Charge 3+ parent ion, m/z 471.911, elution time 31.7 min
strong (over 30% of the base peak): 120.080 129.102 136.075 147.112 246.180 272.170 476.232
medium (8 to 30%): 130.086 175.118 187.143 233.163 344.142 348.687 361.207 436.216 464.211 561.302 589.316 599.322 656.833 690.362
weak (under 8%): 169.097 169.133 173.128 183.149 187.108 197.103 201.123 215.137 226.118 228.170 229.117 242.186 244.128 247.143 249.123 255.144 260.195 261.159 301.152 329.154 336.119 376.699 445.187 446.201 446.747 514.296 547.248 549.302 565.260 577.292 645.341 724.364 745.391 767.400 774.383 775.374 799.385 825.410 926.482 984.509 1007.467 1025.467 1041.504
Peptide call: FLKN[Deamidated]GYTLDDVK
Conf.: very high
Next best: none found
Calculated mass: 1412.7187 Da
Bonds covered: 9 of 11
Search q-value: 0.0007
Order taken from the database: F1-L2, N4-G5
What each peak is:
y1 147.112
y2 246.180
y3 361.207
y4 476.232
y5 589.316
y6 690.362
y9 1025.467
y10++ 577.292
b2 261.159
b5 561.302
b6 724.364
b7 825.410
y1-H2O 129.102
y1-NH3 130.086
y2-H2O 228.170
y9-H2O 1007.467
b4-NH3++ 244.128
a2 233.163
int(TL-CO) 187.143
int(LD-CO) 201.123
int(TL) 215.137
int(LD) 229.117
int(LK) 242.186
int(KN[Deamidated]G) 301.152
int(N[Deamidated]GY) 336.119
int(LDD) 344.142
int(KN[Deamidated]GY) 464.211
Imm-F 120.080
Imm-Y 136.075

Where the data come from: Digest: trypsin. MS/MS on Orbitrap Exploris 480, fragmentation by HCD.